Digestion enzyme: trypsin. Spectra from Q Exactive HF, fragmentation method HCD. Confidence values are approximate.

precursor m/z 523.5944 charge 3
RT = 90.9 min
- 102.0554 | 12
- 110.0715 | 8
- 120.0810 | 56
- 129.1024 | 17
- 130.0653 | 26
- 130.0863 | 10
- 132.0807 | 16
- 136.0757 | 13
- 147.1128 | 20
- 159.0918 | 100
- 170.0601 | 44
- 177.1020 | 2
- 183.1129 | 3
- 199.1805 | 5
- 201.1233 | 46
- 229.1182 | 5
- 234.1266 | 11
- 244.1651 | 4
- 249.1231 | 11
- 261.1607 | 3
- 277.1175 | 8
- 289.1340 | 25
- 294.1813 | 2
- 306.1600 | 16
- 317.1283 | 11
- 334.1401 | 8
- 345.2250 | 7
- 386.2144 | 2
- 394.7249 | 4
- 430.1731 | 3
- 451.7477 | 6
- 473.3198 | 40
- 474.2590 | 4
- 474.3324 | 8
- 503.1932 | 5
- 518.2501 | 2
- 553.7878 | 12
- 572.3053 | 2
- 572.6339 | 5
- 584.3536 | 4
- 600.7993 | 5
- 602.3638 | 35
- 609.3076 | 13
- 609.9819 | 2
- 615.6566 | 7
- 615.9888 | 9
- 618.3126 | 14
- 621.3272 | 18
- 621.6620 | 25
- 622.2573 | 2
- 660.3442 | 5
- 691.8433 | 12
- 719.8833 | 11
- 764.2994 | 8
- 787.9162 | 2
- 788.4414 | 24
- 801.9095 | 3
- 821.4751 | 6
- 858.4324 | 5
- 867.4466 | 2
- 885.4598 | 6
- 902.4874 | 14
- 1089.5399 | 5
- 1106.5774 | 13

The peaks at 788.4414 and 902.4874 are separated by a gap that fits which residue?
The match is asparagine (N): gap 114.0460, residue mass 114.0429.

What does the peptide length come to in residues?
A total of 12 residues.

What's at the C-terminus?
K (lysine).

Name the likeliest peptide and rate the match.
{"WFEGFNWEGLRK": "firm, 99%"}

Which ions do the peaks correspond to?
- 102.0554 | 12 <Imm-E>
- 110.0715 | 8 <?>
- 120.0810 | 56 <Imm-F>
- 129.1024 | 17 <y1-18>
- 130.0653 | 26 <?>
- 130.0863 | 10 <y1-17>
- 132.0807 | 16 <?>
- 136.0757 | 13 <?>
- 147.1128 | 20 <y1>
- 159.0918 | 100 <Imm-W>
- 170.0601 | 44 <?>
- 177.1020 | 2 <?>
- 183.1129 | 3 <?>
- 199.1805 | 5 <?>
- 201.1233 | 46 <?>
- 229.1182 | 5 <?>
- 234.1266 | 11 <?>
- 244.1651 | 4 <?>
- 249.1231 | 11 <internal-FE-28>
- 261.1607 | 3 <?>
- 277.1175 | 8 <internal-FE>
- 289.1340 | 25 <?>
- 294.1813 | 2 <?>
- 306.1600 | 16 <a2>
- 317.1283 | 11 <?>
- 334.1401 | 8 <internal-FEG>
- 345.2250 | 7 <?>
- 386.2144 | 2 <y6-17^2+>
- 394.7249 | 4 <y6^2+>
- 430.1731 | 3 <internal-NWE>
- 451.7477 | 6 <y7^2+>
- 473.3198 | 40 <y4>
- 474.2590 | 4 <?>
- 474.3324 | 8 <?>
- 503.1932 | 5 <?>
- 518.2501 | 2 <?>
- 553.7878 | 12 <y9^2+>
- 572.3053 | 2 <?>
- 572.6339 | 5 <?>
- 584.3536 | 4 <y5-18>
- 600.7993 | 5 <?>
- 602.3638 | 35 <y5>
- 609.3076 | 13 <y10-18^2+>
- 609.9819 | 2 <?>
- 615.6566 | 7 <?>
- 615.9888 | 9 <?>
- 618.3126 | 14 <y10^2+>
- 621.3272 | 18 <?>
- 621.6620 | 25 <?>
- 622.2573 | 2 <?>
- 660.3442 | 5 <?>
- 691.8433 | 12 <y11^2+>
- 719.8833 | 11 <?>
- 764.2994 | 8 <b6-17>
- 787.9162 | 2 <?>
- 788.4414 | 24 <y6>
- 801.9095 | 3 <?>
- 821.4751 | 6 <?>
- 858.4324 | 5 <?>
- 867.4466 | 2 <?>
- 885.4598 | 6 <y7-17>
- 902.4874 | 14 <y7>
- 1089.5399 | 5 <y9-17>
- 1106.5774 | 13 <y9>

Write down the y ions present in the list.
y1, y4, y5, y6, y7, y9, y10 and y11.

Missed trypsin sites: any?
Missed cleavages: 1; C-terminal to R11.

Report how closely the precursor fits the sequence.
Computed m/z 523.5930, giving +2.7 ppm error.

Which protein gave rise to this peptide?
cGMP-dependent protein kinase 1 (Prkg1, P0C605), residues 618 to 629.